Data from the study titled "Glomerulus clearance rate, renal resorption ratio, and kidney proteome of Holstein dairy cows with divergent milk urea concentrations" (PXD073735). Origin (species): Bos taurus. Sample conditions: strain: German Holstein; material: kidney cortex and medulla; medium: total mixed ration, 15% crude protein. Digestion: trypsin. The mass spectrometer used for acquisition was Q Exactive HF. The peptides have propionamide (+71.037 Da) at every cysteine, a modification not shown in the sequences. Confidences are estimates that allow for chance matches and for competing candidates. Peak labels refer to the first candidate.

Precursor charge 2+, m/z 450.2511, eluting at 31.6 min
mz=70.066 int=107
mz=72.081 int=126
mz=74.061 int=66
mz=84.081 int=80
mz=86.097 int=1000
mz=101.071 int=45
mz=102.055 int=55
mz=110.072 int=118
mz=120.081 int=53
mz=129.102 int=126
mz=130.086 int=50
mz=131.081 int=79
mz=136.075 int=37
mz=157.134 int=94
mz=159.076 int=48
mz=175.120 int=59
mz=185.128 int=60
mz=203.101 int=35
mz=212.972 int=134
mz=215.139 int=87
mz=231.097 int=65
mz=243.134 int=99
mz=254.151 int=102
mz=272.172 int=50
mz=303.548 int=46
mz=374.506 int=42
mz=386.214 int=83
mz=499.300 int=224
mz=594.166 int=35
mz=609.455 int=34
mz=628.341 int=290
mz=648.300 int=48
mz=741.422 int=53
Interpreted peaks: 175.120 y1 +R, 272.172 y2 +P, 386.214 y3 +N, 499.300 y4 +I, 741.422 y6 +IE, 159.076 b2 +GT, 628.341 b6, 254.151 b3-18, 131.081 a2, 215.139 internal TI, 243.134 internal IE, 70.066 imm P, 74.061 imm T, 86.097 imm L/I, 102.055 imm E
Suggested sequence: GTIEINPR
How sure: confident, 99%
Modified residues: none; Monoisotopic mass: 898.4872 Da; Mass error: +0.5 ppm; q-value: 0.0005; Source protein: Zeta-crystallin (CRYZ, O97764); Residues: 250-257; Taxon: Bos taurus; Measured neutral mass: 898.488 Da; Residues the ladder does not order: G1-T2, I3-E4